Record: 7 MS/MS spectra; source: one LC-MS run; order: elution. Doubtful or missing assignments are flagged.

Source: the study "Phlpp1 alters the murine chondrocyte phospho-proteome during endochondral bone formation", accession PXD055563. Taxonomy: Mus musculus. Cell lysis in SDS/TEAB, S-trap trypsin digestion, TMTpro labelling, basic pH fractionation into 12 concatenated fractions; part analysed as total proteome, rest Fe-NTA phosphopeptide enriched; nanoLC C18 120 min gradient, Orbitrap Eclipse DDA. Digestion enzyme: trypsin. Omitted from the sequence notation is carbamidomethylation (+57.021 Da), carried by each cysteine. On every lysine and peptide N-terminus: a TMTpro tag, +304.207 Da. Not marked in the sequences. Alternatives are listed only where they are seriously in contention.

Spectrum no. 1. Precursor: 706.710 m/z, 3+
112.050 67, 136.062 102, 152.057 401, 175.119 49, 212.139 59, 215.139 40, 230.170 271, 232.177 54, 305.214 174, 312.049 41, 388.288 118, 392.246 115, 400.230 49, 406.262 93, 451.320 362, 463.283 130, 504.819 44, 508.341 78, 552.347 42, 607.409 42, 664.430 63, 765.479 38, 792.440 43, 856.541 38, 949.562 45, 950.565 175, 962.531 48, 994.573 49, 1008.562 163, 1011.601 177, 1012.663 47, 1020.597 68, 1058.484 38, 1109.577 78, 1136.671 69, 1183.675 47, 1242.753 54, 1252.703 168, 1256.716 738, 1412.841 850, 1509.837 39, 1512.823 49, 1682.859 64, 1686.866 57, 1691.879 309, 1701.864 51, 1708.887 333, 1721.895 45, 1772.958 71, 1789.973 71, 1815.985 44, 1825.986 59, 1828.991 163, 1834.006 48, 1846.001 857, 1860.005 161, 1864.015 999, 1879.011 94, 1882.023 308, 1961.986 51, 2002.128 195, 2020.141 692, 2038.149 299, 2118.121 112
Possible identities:
- TS(+79.97)SSETEEKK [low, 50%]
- TSS(+79.97)SETEEKK [very low, 25%]
- TSSS(+79.97)ETEEKK [very low, 10%]
The fragments leave the site open.
Organism: Mus musculus
Marked peaks (first sequence): y1 (451.320), whole tag (305.214), precursor (2118.121), b1 (406.262), y5 (1242.753), y3 (1012.663)

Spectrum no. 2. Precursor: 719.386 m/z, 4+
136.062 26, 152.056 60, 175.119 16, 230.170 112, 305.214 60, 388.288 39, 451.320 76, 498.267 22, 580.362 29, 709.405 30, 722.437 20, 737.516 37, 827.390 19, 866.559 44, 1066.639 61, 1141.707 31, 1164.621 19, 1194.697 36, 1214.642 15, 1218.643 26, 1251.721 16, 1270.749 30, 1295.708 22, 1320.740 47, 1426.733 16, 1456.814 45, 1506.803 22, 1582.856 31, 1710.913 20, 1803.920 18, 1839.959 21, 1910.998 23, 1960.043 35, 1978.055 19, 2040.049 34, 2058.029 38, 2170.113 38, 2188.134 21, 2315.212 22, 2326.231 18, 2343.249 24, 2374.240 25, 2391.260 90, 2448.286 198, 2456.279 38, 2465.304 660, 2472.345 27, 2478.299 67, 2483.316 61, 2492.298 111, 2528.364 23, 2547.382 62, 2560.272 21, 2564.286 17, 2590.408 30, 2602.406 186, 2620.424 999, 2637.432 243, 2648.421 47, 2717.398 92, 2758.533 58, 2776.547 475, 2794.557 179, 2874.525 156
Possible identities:
- KEAEQGS(+79.97)GEEKEEK [high, 90%]
Modifications: phosphorylation on S7; Intensity explained: 17%; Cleavages seen: 11 of 13; Organism: Mus musculus
Marked peaks: precursor (2874.525), y1 (451.320), b4 (1066.639), whole tag (305.214), b7-H3PO4 (1320.740), y7 (1456.814), b2 (866.559), b1 (737.516), b5 (1194.697), y13-H3PO4 (2040.049), y4 (1141.707), y9-H3PO4 (1582.856), y5 (1270.749), y3 (709.405), y2 (580.362), y12-H3PO4 (1910.998), b9-H3PO4 (1506.803), y11-H3PO4 (1839.959), y10-H3PO4 (1710.913), b13-H3PO4 (2326.231), b6 (1251.721)

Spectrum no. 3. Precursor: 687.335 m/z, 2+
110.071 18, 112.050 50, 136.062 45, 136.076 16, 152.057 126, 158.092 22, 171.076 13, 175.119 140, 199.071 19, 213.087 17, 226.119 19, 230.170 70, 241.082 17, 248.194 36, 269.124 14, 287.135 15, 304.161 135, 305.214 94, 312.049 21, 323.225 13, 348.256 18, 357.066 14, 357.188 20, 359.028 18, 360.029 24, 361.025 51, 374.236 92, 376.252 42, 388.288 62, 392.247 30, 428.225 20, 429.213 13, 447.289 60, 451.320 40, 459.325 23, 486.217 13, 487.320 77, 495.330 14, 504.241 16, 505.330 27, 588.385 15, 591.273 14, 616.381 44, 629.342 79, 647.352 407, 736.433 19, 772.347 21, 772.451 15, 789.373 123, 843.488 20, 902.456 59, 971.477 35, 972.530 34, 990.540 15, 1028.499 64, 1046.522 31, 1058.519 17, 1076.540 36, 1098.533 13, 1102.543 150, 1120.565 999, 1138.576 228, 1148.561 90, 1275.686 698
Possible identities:
- S(+79.97)LPTSAEER [high, 90%]
Modifications: phosphorylation on S1; Intensity explained: 16%; Cleavages seen: 6 of 8; Organism: Mus musculus
Marked peaks: y1 (175.119), y2 (304.161), y7 (789.373), whole tag (305.214), b2-H3PO4 (487.320), y8 (902.456), b7-H3PO4 (972.530), y1-NH3 (158.092), y7-NH3 (772.347), b6-H3PO4 (843.488), y4 (504.241), b5-H3PO4 (772.451), y2-NH3 (287.135), y5 (591.273)

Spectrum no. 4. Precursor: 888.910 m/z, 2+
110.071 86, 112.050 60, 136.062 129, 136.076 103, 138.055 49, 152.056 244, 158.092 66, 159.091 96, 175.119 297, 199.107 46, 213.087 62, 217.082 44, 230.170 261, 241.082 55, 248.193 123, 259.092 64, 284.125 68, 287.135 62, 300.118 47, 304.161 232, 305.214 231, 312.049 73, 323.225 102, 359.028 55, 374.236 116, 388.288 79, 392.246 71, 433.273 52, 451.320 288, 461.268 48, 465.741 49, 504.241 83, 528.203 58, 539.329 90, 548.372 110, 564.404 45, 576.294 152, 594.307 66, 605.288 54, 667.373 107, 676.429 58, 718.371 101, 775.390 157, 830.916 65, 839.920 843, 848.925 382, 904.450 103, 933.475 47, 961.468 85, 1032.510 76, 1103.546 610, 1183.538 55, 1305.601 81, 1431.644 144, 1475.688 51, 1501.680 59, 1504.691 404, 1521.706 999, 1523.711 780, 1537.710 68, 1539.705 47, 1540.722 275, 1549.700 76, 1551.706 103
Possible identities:
- S(+79.97)SDAQWLTAEER [moderate, 65%]
- SS(+79.97)DAQWLTAEER [very low, 35%]
The fragments leave the site open.
Organism: Mus musculus
Marked peaks (first sequence): precursor-H3PO4(2+) (839.920), y9 (1103.546), y1 (175.119), y2 (304.161), whole tag (305.214), b5-H3PO4 (775.390), b3-H3PO4 (576.294), y7 (904.450), y6 (718.371), imm(W) (159.091), b6-H3PO4 (961.468), y4 (504.241), y11 (1305.601), y8 (1032.510), y1-NH3 (158.092), y2-NH3 (287.135), y5 (605.288), b2-H3PO4 (461.268)

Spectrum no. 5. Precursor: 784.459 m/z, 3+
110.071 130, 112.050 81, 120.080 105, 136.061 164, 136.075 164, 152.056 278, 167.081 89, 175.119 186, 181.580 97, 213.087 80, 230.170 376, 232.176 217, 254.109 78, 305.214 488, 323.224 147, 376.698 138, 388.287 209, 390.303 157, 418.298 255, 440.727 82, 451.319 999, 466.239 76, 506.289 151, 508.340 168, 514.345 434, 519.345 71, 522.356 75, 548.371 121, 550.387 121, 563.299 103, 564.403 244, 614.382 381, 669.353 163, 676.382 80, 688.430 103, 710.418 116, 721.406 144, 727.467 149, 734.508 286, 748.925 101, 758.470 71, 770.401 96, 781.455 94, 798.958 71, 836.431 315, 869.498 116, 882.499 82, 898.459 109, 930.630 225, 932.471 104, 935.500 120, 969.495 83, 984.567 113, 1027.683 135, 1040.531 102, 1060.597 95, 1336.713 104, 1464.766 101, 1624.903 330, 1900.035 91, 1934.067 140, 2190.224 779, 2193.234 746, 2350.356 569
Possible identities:
- LTSDDVKEQIYK [very high, 99%]
Modifications: only the fixed ones; Intensity explained: 33%; Cleavages seen: 10 of 11; Organism: Mus musculus
Marked peaks: y1 (451.319), whole tag (305.214), y2 (614.382), b9 (1624.903), b5 (836.431), b1 (418.298), imm(Y) (136.075), a1 (390.303), y3 (727.467), b4 (721.406), y11 (1934.067), b6 (935.500), b10(2+) (869.498), y5 (984.567), b8(2+) (748.925), b2 (519.345), y7(2+) (758.470)

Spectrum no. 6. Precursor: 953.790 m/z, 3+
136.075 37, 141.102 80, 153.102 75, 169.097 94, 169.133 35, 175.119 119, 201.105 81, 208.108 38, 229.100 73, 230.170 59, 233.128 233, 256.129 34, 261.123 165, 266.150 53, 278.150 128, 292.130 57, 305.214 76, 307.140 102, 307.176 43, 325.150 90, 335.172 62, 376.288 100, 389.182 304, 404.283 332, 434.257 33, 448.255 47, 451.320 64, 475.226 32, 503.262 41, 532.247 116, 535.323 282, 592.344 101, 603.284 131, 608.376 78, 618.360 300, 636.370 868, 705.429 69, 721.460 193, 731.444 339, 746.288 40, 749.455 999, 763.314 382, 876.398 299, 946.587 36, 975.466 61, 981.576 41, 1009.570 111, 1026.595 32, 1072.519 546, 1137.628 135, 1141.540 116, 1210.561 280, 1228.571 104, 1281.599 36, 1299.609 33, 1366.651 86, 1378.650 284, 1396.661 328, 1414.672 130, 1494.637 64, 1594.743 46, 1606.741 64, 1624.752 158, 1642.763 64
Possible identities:
- VMTIPYQPMPASS(+79.97)PVICAGGQDR [high, 95%]
Modifications: phosphorylation on S13; Intensity explained: 78%; Cleavages seen: 15 of 22; Organism: Mus musculus
Marked peaks: b4 (749.455), b3 (636.370), y10 (1072.519), y7 (763.314), b4-H2O (731.444), b1 (404.283), y14-H3PO4 (1396.661), int PYQ (389.182), b3-H2O (618.360), y8 (876.398), b2 (535.323), int PY-CO (233.128), a4 (721.460), int PY (261.123), y16-H3PO4 (1624.752), b7 (1137.628), y6 (603.284), y1 (175.119), y5 (532.247), y11-H3PO4 (1141.540), b6 (1009.570), y12-H3PO4 (1228.571), a1 (376.288), int PA (169.097), int PM-CO (201.105), int PA-CO (141.102), a3 (608.376), whole tag (305.214), int PM (229.100), y14 (1494.637), y9 (975.466), int YQ (292.130), a6 (981.576), y7-NH3 (746.288), imm(Y) (136.075), int PAS (256.129), y13-H3PO4 (1299.609), y4 (475.226)

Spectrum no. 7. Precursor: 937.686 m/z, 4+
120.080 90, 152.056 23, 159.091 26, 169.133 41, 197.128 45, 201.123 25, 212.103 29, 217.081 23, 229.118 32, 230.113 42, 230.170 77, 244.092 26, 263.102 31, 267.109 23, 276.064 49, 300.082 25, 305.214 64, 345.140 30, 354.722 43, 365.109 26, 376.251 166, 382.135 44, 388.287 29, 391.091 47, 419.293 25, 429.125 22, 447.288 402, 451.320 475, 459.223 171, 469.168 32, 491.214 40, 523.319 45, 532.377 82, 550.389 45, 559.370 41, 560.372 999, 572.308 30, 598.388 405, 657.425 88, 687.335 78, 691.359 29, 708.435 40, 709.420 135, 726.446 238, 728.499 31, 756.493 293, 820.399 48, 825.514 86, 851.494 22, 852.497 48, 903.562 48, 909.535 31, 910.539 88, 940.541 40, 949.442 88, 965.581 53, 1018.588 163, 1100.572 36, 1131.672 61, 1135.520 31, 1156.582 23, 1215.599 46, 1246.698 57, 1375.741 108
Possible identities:
- AAIPVFDLDESS(+79.97)QDSSEQTQDCDVQFK [very low, 25%]
- AAIPVFDLDESSQDS(+79.97)SEQTQDCDVQFK [very low, 20%]
- AAIPVFDLDES(+79.97)SQDSSEQTQDCDVQFK [very low, 20%]
- AAIPVFDLDESSQDSS(+79.97)EQTQDCDVQFK [very low, 20%]
The fragments leave the site open.
Organism: Mus musculus
Marked peaks (first sequence): b3 (560.372), y1 (451.320), y2 (598.388), b2 (447.288), b5 (756.493), y3 (726.446), int PVFD (459.223), b1 (376.251), b7 (1018.588), y3-NH3 (709.420), b10 (1375.741), imm(F) (120.080), b4 (657.425), y4 (825.514), a3 (532.377), int PVFDLD (687.335), whole tag (305.214), b8 (1131.672), b9 (1246.698), int DC (276.064), b6 (903.562), int DCD (391.091), y7 (1215.599), int PV (197.128), int QT (230.113), int PV-CO (169.133), y5 (940.541), y3-H2O (708.435), int FDLD (491.214), y6 (1100.572), int DL (229.118), int FD (263.102), a5 (728.499), int PVFDL (572.308), int SEQ (345.140), int QT-H2O (212.103), int QD (244.092), int DL-CO (201.123), a2 (419.293), int ES (217.081)